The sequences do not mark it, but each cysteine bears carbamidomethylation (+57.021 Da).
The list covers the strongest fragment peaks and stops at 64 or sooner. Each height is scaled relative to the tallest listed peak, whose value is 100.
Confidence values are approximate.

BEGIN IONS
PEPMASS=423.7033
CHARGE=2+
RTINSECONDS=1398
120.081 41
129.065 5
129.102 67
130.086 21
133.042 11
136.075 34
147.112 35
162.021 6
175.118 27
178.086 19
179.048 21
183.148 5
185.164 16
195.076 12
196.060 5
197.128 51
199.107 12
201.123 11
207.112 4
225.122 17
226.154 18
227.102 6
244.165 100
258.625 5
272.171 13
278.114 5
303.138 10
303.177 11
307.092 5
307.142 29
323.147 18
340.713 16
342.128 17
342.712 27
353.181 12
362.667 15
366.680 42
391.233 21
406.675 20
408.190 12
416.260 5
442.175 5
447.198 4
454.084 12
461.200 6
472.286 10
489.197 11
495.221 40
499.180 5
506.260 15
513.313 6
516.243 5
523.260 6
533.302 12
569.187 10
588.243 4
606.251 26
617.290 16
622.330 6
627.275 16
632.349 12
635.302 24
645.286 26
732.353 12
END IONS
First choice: NPEDFPK
Estimated confidence: secure
Modified residues: none | Chemical formula: C38H55N9O13 | Precursor mass error: +0.1 ppm | Explained intensity: 40% | From protein: Protein transport protein TIP20 (TIP20, P33891) | Position in protein: 382-388 | Organism: Saccharomyces cerevisiae | Observed mass: 845.392 Da | Stretches of unproven order: none
Annotated peaks: 244.165 (y2); 129.102 (y1-H2O); 366.680 (y6^2); 120.081 (immonium F); 147.112 (y1); 635.302 (y5); 391.233 (y3); 130.086 (y1-NH3); 226.154 (y2-H2O); 342.128 (int PED); 617.290 (y5-H2O); 506.260 (y4); 195.076 (b2-NH3); 732.353 (y6); 489.197 (int PEDF)

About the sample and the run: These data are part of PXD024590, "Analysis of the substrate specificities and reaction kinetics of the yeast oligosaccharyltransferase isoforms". Species: Saccharomyces cerevisiae. Immunopurified OST complexes (Ost4-1D4 tag) digested by FASP with trypsin; for site occupancy, peptides deglycosylated with EndoH; C18 ZipTip desalting; nanoLC C18 on Q Exactive, HCD data-dependent MS/MS (400–2000 m/z for occupancy, 800–2000 m/z for glycoprofiling). Recorded for this sample: strain: BY4742 derivative; material: purified oligosaccharyltransferase complex; genotype: OST3 complex only (ost6 deletion, OST3 overexpression, OST4-1D4 tag); extract: tryptic peptides, EndoH deglycosylated. Proteolysis was carried out with trypsin. Measured on Q Exactive (HCD).